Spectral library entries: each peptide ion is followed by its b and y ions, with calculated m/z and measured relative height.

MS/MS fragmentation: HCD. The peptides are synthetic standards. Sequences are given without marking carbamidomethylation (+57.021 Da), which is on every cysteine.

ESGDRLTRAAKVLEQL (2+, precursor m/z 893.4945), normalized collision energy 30
132.102	10	y1+
217.082	13	b2+
260.160	39	y2+
389.203	11	y3+
502.287	9	y4+
593.320	15	b11++
642.855	69	b12++
699.397	41	b13++
763.918	32	b14++
827.947	58	b15++
915.464	32	b8+
986.501	44	b9+
1057.538	100	b10+
1185.633	63	b11+
1284.702	57	b12+
1397.786	35	b13+
1526.828	22	b14+

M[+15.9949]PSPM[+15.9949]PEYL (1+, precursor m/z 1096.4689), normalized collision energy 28
245.095	29	b2+
295.165	6	y2+
332.127	16	b3+
429.180	7	b4+
521.261	100	y4+
576.216	46	b5+
765.349	97	y6+
802.311	9	b7+
852.381	22	y7+
965.374	15	b8+

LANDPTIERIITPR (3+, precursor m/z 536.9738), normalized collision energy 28
185.128	20	b2+
299.171	4	b3+
378.248	2	y6++
414.198	6	b4+
442.769	2	y7++
499.311	1	y8++
549.835	3	y9++
598.362	100	y10++
655.875	20	y11++
712.896	98	y12++
748.415	49	y13++

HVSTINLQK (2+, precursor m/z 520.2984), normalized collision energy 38
147.113	35	y1+
237.135	100	b2+
275.171	17	y2+
324.167	8	b3+
383.216	3	b7++
388.255	17	y3+
425.214	27	b4+
502.298	21	y4+
538.298	21	b5+
652.341	62	b6+
716.430	5	y6+
765.425	14	b7+
803.462	40	y7+
902.531	11	y8+

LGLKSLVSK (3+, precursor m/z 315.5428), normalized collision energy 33
147.113	55	y1+
171.113	24	b2+
234.145	100	y2+
284.197	7	b3+
306.708	3	b6++
331.216	7	y6++
333.213	35	y3+
387.758	3	y7++
412.292	2	b4+
416.269	5	y8++
446.297	11	y4+
499.324	16	b5+
533.329	48	y5+
612.408	2	b6+
661.424	30	y6+